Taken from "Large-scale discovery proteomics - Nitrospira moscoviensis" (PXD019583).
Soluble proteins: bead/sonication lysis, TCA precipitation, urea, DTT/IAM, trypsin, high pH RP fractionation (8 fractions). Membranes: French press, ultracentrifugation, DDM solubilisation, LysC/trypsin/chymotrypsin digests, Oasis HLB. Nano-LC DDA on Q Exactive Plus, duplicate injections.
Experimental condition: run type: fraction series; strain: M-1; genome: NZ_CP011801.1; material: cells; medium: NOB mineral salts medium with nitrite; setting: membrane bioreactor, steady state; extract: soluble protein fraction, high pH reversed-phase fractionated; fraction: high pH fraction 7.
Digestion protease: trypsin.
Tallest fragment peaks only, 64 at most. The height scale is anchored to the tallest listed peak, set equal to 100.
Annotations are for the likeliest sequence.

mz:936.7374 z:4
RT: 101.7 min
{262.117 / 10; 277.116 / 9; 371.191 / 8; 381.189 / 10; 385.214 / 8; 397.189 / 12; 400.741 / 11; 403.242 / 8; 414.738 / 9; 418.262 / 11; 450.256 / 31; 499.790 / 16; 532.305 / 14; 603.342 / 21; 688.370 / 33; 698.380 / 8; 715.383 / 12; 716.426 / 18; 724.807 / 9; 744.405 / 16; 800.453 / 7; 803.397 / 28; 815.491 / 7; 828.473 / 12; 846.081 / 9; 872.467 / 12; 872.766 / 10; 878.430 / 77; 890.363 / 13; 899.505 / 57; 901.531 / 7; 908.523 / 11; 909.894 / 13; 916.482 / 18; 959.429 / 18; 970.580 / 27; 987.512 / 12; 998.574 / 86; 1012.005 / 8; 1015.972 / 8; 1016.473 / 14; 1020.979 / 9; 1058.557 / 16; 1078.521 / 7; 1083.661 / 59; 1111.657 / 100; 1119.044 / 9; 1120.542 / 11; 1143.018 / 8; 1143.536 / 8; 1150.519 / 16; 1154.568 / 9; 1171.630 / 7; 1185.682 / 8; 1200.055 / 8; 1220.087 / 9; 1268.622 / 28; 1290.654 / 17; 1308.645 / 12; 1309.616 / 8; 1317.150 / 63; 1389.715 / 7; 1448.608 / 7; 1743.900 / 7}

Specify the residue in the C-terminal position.
Lysine [K].

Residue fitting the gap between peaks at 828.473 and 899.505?
The peaks are 71.032 apart, matching alanine (A) with residue mass 71.037.

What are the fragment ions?
b10 1111.657, b9 998.574, y24+++ 878.430, y24++ 1317.150, a10 1083.661, b8 899.505, b8++ 450.256, y23++ 1268.622, a9 970.580, y6 603.342, y7 716.426, b9++ 499.790, y5 532.305, y16++ 872.467, int PPMA 397.189, b7 828.473, b6 715.383, y4 418.262, y22++ 1220.087, y21++ 1154.568, b7++ 414.738, y20++ 1119.044, y23+++ 846.081, b3 403.242, y11 1185.682, int IQE 371.191, y8 815.491, y16 1743.900

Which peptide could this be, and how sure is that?
VFRPQSIAVLPPMASQYDSAREDIQEVIANSLAK
Confidence: very high